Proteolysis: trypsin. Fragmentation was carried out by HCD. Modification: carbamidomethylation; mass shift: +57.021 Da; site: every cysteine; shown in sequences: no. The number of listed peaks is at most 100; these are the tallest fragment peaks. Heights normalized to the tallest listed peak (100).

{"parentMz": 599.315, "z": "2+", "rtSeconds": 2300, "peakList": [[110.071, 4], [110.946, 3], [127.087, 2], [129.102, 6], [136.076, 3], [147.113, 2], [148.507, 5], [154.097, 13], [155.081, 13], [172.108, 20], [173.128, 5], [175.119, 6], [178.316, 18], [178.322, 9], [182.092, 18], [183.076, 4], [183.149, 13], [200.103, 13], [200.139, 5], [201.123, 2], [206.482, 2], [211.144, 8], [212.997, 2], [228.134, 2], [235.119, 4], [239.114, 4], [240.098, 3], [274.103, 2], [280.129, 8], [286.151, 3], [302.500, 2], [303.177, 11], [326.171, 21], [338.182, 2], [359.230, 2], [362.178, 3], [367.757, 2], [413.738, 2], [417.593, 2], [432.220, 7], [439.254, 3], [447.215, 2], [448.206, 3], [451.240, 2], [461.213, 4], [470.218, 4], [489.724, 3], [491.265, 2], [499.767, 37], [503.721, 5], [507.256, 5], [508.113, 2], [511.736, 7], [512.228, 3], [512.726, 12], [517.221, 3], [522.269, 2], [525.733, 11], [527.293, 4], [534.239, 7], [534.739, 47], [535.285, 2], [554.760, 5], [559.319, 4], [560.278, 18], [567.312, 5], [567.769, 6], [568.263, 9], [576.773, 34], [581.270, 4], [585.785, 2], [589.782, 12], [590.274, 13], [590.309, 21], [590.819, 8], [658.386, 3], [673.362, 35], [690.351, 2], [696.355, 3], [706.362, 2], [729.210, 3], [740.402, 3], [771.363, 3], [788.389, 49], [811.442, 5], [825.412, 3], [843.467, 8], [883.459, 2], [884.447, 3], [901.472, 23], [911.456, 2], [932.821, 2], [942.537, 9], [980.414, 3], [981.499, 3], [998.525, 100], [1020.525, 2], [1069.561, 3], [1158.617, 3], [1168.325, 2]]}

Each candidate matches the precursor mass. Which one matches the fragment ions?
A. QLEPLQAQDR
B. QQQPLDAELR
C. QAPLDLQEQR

C, peptide QAPLDLQEQR.

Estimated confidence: 99%
Peak identities: {"172.108": "a2", "175.119": "y1", "182.092": "b2-H2O", "183.076": "b2-NH3", "183.149": "int(PL-CO)", "200.103": "b2", "211.144": "int(PL)", "280.129": "b3-NH3", "286.151": "y2-NH3", "303.177": "y2", "326.171": "int(PLD)", "432.220": "y3", "439.254": "int(PLDL)", "451.240": "y7++", "499.767": "y8++", "507.256": "b5-H2O", "535.285": "y9++", "560.278": "y4", "567.312": "int(PLDLQ)", "590.309": "precursor-H2O++", "673.362": "y5", "696.355": "int(PLDLQE)", "771.363": "y6-NH3", "788.389": "y6", "883.459": "y7-H2O", "884.447": "y7-NH3", "901.472": "y7", "981.499": "y8-NH3", "998.525": "y8", "1069.561": "y9"}